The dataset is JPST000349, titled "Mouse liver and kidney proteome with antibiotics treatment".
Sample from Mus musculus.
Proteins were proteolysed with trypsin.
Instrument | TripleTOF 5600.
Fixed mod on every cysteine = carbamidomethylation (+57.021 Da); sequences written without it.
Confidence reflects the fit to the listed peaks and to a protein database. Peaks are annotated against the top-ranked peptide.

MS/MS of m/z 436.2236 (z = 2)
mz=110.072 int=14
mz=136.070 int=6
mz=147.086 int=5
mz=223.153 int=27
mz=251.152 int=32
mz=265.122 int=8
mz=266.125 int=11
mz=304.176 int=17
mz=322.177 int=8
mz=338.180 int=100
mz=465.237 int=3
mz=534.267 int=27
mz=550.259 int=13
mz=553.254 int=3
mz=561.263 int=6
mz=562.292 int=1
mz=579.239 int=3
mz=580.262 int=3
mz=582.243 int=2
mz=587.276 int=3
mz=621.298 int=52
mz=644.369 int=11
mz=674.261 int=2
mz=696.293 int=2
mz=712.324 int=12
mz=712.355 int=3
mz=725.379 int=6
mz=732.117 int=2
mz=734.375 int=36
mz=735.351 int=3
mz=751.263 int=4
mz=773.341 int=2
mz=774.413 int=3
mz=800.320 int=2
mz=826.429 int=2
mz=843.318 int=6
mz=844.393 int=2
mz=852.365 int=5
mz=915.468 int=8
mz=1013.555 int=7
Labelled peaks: y2+ +YR = 338.180, y4+ +PD = 550.259, y5+ +A = 621.298, y6+ +L = 734.375, b2+ +HL = 251.152, b5+ +APD = 534.267, b3-H2O+ = 304.176, a2+ = 223.153, Imm-H = 110.072
Best match: HLAPDYR (prob. 0.95)
Modifications: none
Chemical formula: C39H58N12O11
Calculated monoisotopic mass: 870.4348 Da
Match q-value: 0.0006
Neutral mass: 870.433 Da
Order not fixed by the main ion series: P4-D5, Y6-R7